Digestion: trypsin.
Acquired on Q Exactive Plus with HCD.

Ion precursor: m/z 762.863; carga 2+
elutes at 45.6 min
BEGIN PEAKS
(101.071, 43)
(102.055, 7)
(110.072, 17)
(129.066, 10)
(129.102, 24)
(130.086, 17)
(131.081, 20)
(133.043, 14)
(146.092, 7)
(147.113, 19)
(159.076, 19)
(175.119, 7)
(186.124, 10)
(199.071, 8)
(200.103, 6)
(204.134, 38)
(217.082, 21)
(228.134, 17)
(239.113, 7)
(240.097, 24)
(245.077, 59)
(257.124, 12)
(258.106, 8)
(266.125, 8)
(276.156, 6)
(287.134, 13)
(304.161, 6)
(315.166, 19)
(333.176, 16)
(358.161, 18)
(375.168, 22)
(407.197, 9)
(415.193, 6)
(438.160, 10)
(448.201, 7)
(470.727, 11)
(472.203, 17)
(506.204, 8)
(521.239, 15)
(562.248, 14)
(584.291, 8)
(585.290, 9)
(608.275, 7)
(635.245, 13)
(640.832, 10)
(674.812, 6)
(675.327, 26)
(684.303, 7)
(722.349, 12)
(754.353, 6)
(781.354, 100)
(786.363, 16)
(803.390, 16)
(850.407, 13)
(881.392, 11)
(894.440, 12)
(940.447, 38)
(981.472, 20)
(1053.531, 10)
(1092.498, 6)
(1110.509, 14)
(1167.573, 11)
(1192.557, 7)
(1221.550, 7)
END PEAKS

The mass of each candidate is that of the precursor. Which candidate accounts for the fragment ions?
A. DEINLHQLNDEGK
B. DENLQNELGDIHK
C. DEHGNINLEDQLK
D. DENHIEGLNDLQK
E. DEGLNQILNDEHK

Best fit: A
The number of matched b and y ions is 20 for A, 5 for B, 3 for C, 3 for D and 3 for E.

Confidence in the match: 0.90
Fragment assignments: 147.113 y1+; 204.134 y2+; 333.176 y3+; 448.201 y4+; 562.248 y5+; 675.327 y6+; 803.390 y7+; 940.447 y8+; 470.727 y8++; 1053.531 y9+; 1167.573 y10+; 584.291 y10++; 640.832 y11++; 245.077 b2+; 358.161 b3+; 472.203 b4+; 585.290 b5+; 722.349 b6+; 850.407 b7+; 1192.557 b10+; 129.102 y1-H2O+; 130.086 y1-NH3+; 186.124 y2-H2O+; 315.166 y3-H2O+; 786.363 y7-NH3+; 217.082 a2+; 754.353 precursor-NH3++; 228.134 internal-IN; 266.125 internal-HQ; 101.071 Imm-Q; 102.055 Imm-E; 110.072 Imm-H